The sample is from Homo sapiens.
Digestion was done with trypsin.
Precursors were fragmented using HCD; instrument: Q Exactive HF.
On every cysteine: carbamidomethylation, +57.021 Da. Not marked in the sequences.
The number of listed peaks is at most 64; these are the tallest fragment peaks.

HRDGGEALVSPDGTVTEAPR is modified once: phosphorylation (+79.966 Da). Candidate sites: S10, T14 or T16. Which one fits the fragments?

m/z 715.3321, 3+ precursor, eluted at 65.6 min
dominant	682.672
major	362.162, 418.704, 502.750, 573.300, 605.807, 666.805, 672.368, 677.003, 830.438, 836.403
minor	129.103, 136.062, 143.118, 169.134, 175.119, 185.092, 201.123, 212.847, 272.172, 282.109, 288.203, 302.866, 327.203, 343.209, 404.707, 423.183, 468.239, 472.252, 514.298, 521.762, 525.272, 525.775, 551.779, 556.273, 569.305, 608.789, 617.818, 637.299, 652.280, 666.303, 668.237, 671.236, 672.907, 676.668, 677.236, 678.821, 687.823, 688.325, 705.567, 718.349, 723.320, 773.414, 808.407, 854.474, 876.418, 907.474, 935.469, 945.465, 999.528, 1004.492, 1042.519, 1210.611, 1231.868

The signal assigned to y10++ at 521.762, y8+ at 830.438 and y10+ at 1042.519 is compatible with S10 and not with T14. Putting the modification on S10 matches y5+ at 573.300, y6+ at 672.368 and y8+ at 830.438; putting it on T16 does not. The modification is on S10: HRDGGEALVS(ph)PDGTVTEAPR.

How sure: almost certain
Assignments: 175.119 y1+ +R | 272.172 y2+ +P | 343.209 y3+ +A | 472.252 y4+ +E | 573.300 y5+ +T | 672.368 y6+ +V | 773.414 y7+ +T | 830.438 y8+ +G | 945.465 y9+ +D | 1042.519 y10+ +P | 521.762 y10++ | 652.280 b6+ | 723.320 b7+ +A | 362.162 b7++ | 836.403 b8+ +L | 418.704 b8++ | 935.469 b9+ +V | 468.239 b9++ | 556.273 y5-NH3+ | 1210.611 y12-H3PO4+ | 605.807 y12-H3PO4++ | 1004.492 b10-H3PO4+ | 502.750 b10-H3PO4++ | 608.789 b12-H3PO4++ | 637.299 b13-H3PO4++ | 687.823 b14-H3PO4++ | 808.407 a8+ | 907.474 a9+ | 682.672 p-H3PO4+++ | 201.123 internal TV | 688.325 b14-H3PO4++ M+1